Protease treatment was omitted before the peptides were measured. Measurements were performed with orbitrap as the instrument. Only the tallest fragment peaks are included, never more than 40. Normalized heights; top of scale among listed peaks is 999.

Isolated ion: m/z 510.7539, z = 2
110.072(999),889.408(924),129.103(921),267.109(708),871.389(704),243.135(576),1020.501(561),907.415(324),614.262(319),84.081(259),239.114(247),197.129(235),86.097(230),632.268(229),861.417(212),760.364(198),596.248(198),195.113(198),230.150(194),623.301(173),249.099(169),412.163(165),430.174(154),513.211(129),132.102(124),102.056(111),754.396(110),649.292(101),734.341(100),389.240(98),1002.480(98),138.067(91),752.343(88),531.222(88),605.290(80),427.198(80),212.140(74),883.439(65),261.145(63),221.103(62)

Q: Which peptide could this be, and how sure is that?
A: HEYTTKEI (0.99)

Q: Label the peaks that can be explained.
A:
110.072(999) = immonium H,889.408(924) = b7,129.103(921) = none,267.109(708) = b2,871.389(704) = b7-H2O,243.135(576) = y2-H2O,1020.501(561) = prec,907.415(324) = none,614.262(319) = b5-H2O,84.081(259) = immonium K-NH3,239.114(247) = a2,197.129(235) = none,86.097(230) = immonium L/I,632.268(229) = b5,861.417(212) = a7,760.364(198) = b6,596.248(198) = none,195.113(198) = none,230.150(194) = int. TK,623.301(173) = none,249.099(169) = b2-H2O,412.163(165) = b3-H2O,430.174(154) = b3,513.211(129) = b4-H2O,132.102(124) = y1,102.056(111) = immonium E,754.396(110) = y6,649.292(101) = none,734.341(100) = none,389.240(98) = y3,1002.480(98) = none,138.067(91) = none,752.343(88) = none,531.222(88) = b4,605.290(80) = none,427.198(80) = none,212.140(74) = int. TK-H2O,883.439(65) = y7,261.145(63) = y2,221.103(62) = none

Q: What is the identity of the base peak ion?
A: That's immonium H at m/z 110.072, in other words the immonium ion of histidine.

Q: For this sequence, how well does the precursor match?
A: By calculation the m/z is 510.7535, which means an error of +0.9 ppm.